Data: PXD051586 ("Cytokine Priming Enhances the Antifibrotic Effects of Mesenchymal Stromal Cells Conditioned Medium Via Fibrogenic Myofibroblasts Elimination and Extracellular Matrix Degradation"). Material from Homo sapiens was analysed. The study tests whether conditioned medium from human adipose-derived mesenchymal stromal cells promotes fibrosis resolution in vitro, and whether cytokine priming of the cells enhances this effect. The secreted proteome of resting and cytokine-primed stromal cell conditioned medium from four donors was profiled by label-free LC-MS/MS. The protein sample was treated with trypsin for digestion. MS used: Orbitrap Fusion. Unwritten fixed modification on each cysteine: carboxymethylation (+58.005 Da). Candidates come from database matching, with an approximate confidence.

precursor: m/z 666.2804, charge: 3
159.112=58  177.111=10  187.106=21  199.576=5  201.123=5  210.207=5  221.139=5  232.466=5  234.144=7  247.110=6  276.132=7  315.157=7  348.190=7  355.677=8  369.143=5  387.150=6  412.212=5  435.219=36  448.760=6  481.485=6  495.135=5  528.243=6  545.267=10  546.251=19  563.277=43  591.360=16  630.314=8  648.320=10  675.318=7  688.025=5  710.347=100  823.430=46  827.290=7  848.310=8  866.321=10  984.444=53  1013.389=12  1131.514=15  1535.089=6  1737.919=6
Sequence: SVTDCTSNFCLFQSNSK (confident)
PTMs: only the fixed ones | Elemental formula: C82H125N21O33S2 | Protein match: Serotransferrin (TF, Q29443) | Residues: 637-653 | Organism: Bos taurus | Measured neutral mass: 1995.819 Da | Residues whose order the peaks leave open: S1-V2, T3-N8, S16-K17
Fragment ions: 710.347 [y6] | 159.112 [a2] | 984.444 [y8] | 823.430 [y7] | 563.277 [y5] | 435.219 [y4] | 187.106 [b2] | 546.251 [y5-NH3] | 1131.514 [y9] | 1013.389 [b9] | 866.321 [b8] | 545.267 [y5-H2O] | 355.677 [y6++] | 848.310 [b8-H2O] | 348.190 [y3] | 234.144 [y2] | 276.132 [internal FQ] | 201.123 [internal VT]